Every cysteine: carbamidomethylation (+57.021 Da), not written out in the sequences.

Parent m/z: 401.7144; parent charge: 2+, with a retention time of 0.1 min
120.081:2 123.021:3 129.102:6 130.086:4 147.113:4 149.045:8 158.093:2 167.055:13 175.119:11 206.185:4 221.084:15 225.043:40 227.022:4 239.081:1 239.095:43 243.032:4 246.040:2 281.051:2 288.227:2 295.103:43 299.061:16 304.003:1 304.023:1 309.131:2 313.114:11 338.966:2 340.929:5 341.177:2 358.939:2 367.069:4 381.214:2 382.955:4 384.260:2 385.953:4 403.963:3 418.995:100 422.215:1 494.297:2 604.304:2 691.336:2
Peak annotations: 120.081 [imm F]; 129.102 [y1-H2O]; 130.086 [y1-NH3]; 147.113 [y1]; 309.131 [b3]; 381.214 [y3]; 422.215 [b4]; 494.297 [y4]
Ranking:
  NGHLSFK: 90%
PTMs: none; Molecular formula: C36H55N11O10; Matched intensity: 6%; Bond coverage: 3 of 6; From protein: Glucosamine-6-phosphate deaminase 2 (GNPDA2, Q8TDQ7); Species: Homo sapiens; Residues whose order the peaks leave open: N1-H3, S5-F6

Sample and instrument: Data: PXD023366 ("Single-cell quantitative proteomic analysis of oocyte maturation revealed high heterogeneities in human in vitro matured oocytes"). The origin of the sample is Homo sapiens. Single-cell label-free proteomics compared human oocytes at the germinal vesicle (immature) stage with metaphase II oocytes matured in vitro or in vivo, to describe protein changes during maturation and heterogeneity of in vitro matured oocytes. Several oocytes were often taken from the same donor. Experimental condition: material: oocyte (single cell); time: germinal vesicle stage; treatment: none (immature). The protease here was trypsin. Instrument used: Q Exactive HF. Fragmentation used: HCD.